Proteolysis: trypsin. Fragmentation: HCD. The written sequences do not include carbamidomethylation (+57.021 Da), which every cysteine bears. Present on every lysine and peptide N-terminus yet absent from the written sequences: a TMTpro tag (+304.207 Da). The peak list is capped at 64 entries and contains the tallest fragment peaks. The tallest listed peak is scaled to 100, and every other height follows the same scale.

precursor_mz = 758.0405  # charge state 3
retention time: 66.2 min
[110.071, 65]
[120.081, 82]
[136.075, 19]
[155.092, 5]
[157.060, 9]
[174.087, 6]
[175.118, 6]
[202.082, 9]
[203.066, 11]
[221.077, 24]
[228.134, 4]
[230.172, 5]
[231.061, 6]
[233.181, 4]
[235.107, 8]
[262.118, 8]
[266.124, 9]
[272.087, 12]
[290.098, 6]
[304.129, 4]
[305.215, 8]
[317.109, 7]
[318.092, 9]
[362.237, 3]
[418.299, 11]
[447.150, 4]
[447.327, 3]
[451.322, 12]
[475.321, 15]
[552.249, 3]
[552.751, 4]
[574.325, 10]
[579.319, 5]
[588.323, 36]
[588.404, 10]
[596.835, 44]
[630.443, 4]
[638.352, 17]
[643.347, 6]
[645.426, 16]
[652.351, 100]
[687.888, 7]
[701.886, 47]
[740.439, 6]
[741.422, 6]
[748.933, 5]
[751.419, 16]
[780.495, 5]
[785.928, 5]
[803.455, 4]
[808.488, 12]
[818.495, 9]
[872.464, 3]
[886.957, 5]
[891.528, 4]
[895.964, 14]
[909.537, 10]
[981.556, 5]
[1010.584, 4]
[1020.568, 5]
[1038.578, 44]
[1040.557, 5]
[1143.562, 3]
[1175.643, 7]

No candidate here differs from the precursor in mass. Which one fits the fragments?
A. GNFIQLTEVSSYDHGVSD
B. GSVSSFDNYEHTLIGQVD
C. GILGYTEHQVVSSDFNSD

GILGYTEHQVVSSDFNSD, candidate C. For the b and y ions, the match counts are 2 for A, 1 for B and 14 for C.

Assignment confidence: firm
Marked peaks: 110.071 = imm. H, 120.081 = imm. F, 136.075 = imm. Y, 174.087 = internal NS-CO, 202.082 = internal NS, 203.066 = y2-H2O, 221.077 = y2, 228.134 = internal QV, 262.118 = internal FN, 266.124 = internal HQ, 272.087 = internal SSD-H2O, 290.098 = internal SSD, 305.215 = cleaved tag, 317.109 = y3-H2O, 318.092 = y3-NH3, 362.237 = b1, 447.327 = a2, 475.321 = b2, 579.319 = b8-H2O^2, 588.323 = b8^2, 588.404 = b3, 643.347 = b9-H2O^2, 645.426 = b4, 652.351 = b9^2, 701.886 = b10^2, 751.419 = b11^2, 780.495 = a5, 785.928 = b12-H2O^2, 808.488 = b5, 886.957 = b14-H2O^2, 891.528 = b6-H2O, 895.964 = b14^2, 909.537 = b6, 1010.584 = a7, 1020.568 = b7-H2O, 1038.578 = b7, 1175.643 = b8